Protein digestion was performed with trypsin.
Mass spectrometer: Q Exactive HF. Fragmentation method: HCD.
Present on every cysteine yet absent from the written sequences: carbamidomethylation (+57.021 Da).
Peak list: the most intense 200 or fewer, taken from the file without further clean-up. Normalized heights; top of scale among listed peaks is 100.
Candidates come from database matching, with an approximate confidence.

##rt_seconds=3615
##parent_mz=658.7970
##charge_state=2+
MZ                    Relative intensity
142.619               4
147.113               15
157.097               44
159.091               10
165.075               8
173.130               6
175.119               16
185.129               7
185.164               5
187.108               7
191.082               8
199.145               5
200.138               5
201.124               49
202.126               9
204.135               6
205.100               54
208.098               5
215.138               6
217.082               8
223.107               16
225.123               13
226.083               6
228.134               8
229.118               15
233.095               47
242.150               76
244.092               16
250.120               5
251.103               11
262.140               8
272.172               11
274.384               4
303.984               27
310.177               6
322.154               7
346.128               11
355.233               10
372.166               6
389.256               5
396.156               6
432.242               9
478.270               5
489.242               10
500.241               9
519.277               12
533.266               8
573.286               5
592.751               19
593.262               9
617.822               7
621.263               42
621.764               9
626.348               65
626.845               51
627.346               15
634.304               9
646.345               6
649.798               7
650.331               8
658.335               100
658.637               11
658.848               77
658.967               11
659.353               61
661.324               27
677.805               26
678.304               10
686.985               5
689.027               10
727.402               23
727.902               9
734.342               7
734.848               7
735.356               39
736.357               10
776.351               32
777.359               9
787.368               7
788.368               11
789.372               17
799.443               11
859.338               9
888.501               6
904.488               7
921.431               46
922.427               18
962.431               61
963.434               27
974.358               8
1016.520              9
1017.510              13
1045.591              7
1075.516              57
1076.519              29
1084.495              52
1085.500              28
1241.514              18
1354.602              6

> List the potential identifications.
TMYWTDSGLDK (almost certain, 99%)

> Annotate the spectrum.
147.113 = y1 | 159.091 = immonium W | 205.100 = a2 | 233.095 = b2 | 262.140 = y2 | 396.156 = b3 | 432.242 = y4 | 519.277 = y5 | 634.304 = y6 | 649.798 = precursor-18^2 | 735.356 = y7 | 736.357 = y7+i | 921.431 = y8 | 922.427 = y8+i | 1084.495 = y9 | 1085.500 = y9+i
Further peaks fit a co-eluting peptide: LQIWDTAGQER, charge 2, m/z 658.83; its peaks: 175.119 = y1 | 242.150 = b2 | 355.233 = b3 | 489.242 = y4 | 661.324 = y6 | 776.351 = y7 | 962.431 = y8 | 1075.516 = y9